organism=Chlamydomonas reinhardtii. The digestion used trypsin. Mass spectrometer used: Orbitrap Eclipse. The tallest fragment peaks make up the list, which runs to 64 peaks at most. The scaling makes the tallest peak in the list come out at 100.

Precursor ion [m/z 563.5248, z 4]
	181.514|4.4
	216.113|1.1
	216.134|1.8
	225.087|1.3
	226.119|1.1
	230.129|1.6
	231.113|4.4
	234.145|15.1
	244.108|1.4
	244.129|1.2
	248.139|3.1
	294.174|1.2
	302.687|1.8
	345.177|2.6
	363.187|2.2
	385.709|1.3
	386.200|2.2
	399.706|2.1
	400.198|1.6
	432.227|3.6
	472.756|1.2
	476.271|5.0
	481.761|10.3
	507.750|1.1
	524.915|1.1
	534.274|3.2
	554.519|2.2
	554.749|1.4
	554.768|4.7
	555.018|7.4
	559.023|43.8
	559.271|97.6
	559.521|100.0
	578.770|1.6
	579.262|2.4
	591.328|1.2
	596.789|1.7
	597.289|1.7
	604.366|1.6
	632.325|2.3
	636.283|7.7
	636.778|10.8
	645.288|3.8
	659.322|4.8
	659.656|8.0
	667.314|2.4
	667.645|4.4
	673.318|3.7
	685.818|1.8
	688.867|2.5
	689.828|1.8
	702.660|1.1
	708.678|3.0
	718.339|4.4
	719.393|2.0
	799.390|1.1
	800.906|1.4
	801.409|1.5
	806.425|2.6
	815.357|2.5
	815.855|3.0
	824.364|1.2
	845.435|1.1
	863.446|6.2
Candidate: QFFKQHGWDDVGSDKIESK
Probability: 0.99
Modified residues: none
Formula: C101H147N27O32
Mass error: -0.2 ppm
Matched intensity: 88%
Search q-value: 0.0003
Order taken from the database: Q1-F2, F3-Q5, S18-K19
Matched peaks:
234.145 → y2
363.187 → y3
476.271 → y4
604.366 → y5
302.687 → y5^2
719.393 → y6
806.425 → y7
863.446 → y8
432.227 → y8^2
481.761 → y9^2
596.789 → y11^2
689.828 → y12^2
718.339 → y13^2
524.915 → y14^3
659.322 → y17^3
645.288 → b10^2
824.364 → b14^2
673.318 → b17^3
216.134 → y2-H2O
345.177 → y3-H2O
230.129 → y4-NH3^2
294.174 → y5-NH3^2
845.435 → y8-H2O
472.756 → y9-H2O^2
534.274 → b4-NH3
799.390 → b6-NH3
399.706 → b6-H2O^2
400.198 → b6-NH3^2
578.770 → b9-H2O^2
579.262 → b9-NH3^2
636.283 → b10-H2O^2
636.778 → b10-NH3^2
685.818 → b11-H2O^2
815.357 → b14-H2O^2
815.855 → b14-NH3^2
248.139 → a2
559.023 → prec-H2O^4
559.271 → prec-NH3^4
216.113 → GW-CO internal
244.108 → GW internal
244.129 → DK internal
559.521 → prec-NH3^4+i
597.289 → y11^2+i
659.656 → y17^3+i